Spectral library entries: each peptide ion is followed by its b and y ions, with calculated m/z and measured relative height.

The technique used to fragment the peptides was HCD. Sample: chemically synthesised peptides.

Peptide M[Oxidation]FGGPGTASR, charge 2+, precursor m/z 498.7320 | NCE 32
175.1190	100	y1
262.1510	13	y2
294.6586	18	y6++
295.1111	28	b2
323.1694	1	y7++
333.1881	15	y3
352.1326	15	b3
409.1540	2	b4
491.2572	33	y5
563.2283	3	b6
588.3100	38	y6
645.3315	35	y7
664.2759	1	b7
702.3529	94	y8
735.3130	1	b8
849.4213	8	y9

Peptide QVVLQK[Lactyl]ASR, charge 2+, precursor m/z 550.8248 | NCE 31
175.1190	38	y1
228.1343	36	b2
262.1510	13	y2
327.2027	9	b3
331.1850	8	y5++
333.1881	22	y3
387.7271	13	y6++
437.2613	1	y7++
440.2867	1	b4
533.3042	63	y4
661.3628	70	y5
774.4468	80	y6
873.5153	100	y7
972.5837	51	y8

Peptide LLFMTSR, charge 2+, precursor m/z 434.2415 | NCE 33
175.1190	19	y1
227.1754	19	b2
262.1510	3	y2
321.1574	1	y5++
363.1987	18	y3
374.2438	1	b3
494.2391	32	y4
505.2843	1	b4
641.3076	100	y5
754.3916	18	y6

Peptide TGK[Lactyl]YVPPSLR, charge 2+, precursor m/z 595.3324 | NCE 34
159.0764	2	b2
175.1190	14	y1
285.1739	2	y5++
288.2030	1	y2
359.1925	46	b3
375.2350	1	y3
472.2878	6	y4
522.2559	7	b4
569.3406	100	y5
621.3243	2	b5
668.4090	30	y6
718.3770	4	b6
831.4723	50	y7
1031.5884	2	y8
1088.6099	1	y9

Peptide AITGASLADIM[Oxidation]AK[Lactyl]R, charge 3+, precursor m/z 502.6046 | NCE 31
175.1190	77	y1
185.1284	88	b2
297.1574	4	y4++
343.1976	10	b4
353.6995	18	y5++
375.2350	32	y2
414.2347	1	b5
446.2722	100	y3
501.2667	8	b6
546.7896	7	y9++
582.3081	8	y10++
593.3076	100	y4
614.3508	11	b7
661.3427	8	y12++
706.3916	21	y5
800.4149	8	b9
821.4186	37	y6
892.4557	63	y7
1005.5397	5	y8
1092.5718	9	y9

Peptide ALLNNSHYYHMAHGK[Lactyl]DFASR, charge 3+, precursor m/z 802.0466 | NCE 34
175.1190	64	y1
185.1284	60	b2
262.1510	10	y2
298.2125	11	b3
480.2565	73	y4
495.2436	47	y8++
530.7621	12	y9++
595.2834	24	y5
596.2824	22	y10++
746.3435	28	y12++
795.3995	17	y6
827.8752	27	y13++
852.4210	100	y7
896.4047	36	y14++
913.4526	12	b8
939.9207	12	y15++
989.4799	74	y8
996.9421	13	y16++
1053.9636	33	y17++
1060.5171	64	y9
1110.5056	27	y18++
1191.5575	46	y10
1213.5748	9	b10
1328.6165	43	y11
1415.6525	11	b12
1491.6798	33	y12
1654.7430	11	y13

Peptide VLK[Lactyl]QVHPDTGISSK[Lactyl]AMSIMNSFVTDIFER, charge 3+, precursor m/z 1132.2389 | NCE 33
175.1190	53	y1
213.1598	11	b2
226.1186	16	y3++
304.1616	20	y2
413.2758	29	b3
451.2299	55	y3
541.3344	15	b4
564.3140	85	y4
640.4028	18	b5
679.3409	100	y5
777.4617	55	b6
853.4596	15	b15++
989.5414	11	b8
1090.5891	13	b9
1147.6106	13	b10
1260.6947	47	b11
1347.7267	24	b12
1434.7587	35	b13
1634.8748	16	b14
1705.9119	31	b15
1836.9524	16	b16

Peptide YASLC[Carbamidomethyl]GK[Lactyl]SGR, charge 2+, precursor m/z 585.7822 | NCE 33
175.1190	100	y1
232.1404	10	y2
235.1077	43	b2
319.1725	13	y3
322.1397	16	b3
519.2885	6	y4
576.3100	36	y5

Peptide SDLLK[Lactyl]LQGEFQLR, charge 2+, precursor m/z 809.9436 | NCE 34
175.1190	36	y1
203.0663	9	b2
288.2030	24	y2
316.1503	54	b3
416.2616	9	y3
429.2344	14	b4
563.3300	21	y4
629.3505	11	b5
692.3726	6	y5
749.3940	52	y6
877.4526	78	y7
990.5367	100	y8
1190.6528	62	y9
1303.7368	10	y10

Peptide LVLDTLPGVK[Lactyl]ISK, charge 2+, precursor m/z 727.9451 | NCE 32
147.1128	3	y1
213.1598	48	b2
234.1448	7	y2
326.2438	7	b3
347.2289	5	y3
400.7475	5	y7++
441.2708	5	b4
542.3184	10	b5
547.3450	12	y4
611.3763	1	b11++
646.4134	1	y5
655.4025	4	b6
671.4030	1	y12++
703.4349	6	y6
800.4876	100	y7
908.5452	1	b9
913.5717	13	y8
1014.6194	7	y9
1129.6464	11	y10
1242.7303	18	y11
1341.7988	1	y12